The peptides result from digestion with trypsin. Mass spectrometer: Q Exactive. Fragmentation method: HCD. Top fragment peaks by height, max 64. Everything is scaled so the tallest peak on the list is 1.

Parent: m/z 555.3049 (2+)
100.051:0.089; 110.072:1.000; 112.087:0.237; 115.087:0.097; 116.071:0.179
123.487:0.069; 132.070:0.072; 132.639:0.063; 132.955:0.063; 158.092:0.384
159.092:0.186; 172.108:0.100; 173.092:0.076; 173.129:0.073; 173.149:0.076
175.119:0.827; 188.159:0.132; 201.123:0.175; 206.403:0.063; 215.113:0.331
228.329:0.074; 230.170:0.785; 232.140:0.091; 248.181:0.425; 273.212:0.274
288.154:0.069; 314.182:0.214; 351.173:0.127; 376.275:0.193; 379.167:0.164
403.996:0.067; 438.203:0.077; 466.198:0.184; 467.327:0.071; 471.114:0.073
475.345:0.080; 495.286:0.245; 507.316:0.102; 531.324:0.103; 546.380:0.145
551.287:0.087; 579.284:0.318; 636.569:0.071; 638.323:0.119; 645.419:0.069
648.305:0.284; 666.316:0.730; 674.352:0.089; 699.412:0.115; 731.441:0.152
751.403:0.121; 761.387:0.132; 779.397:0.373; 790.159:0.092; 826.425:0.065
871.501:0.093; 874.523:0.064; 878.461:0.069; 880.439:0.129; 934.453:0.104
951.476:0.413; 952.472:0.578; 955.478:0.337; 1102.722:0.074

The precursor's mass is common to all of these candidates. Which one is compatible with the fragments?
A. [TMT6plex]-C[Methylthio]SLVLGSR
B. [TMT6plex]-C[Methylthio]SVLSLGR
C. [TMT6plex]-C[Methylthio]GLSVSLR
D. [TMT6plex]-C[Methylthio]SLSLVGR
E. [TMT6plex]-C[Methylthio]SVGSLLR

Result: D, [TMT6plex]-C[Methylthio]SLSLVGR. Matched b and y ions by option: 6 for A, 6 for B, 3 for C, 10 for D and 4 for E.

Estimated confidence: 99%
What each peak is: 175.119 (y1) | 230.170 (cleaved tag) | 666.316 (b4) | 158.092 (y1-NH3) | 779.397 (b5) | 215.113 (y2-NH3) | 579.284 (b3) | 648.305 (b4-H2O) | 112.087 (Imm-R-NH3) | 314.182 (y3-NH3) | 466.198 (b2) | 379.167 (b1) | 731.441 (y7) | 761.387 (b5-H2O) | 351.173 (a1) | 751.403 (a5) | 638.323 (a4) | 531.324 (y5) | 232.140 (y2) | 551.287 (a3) | 438.203 (a2) | 288.154 (int. SLS) | 878.461 (b6)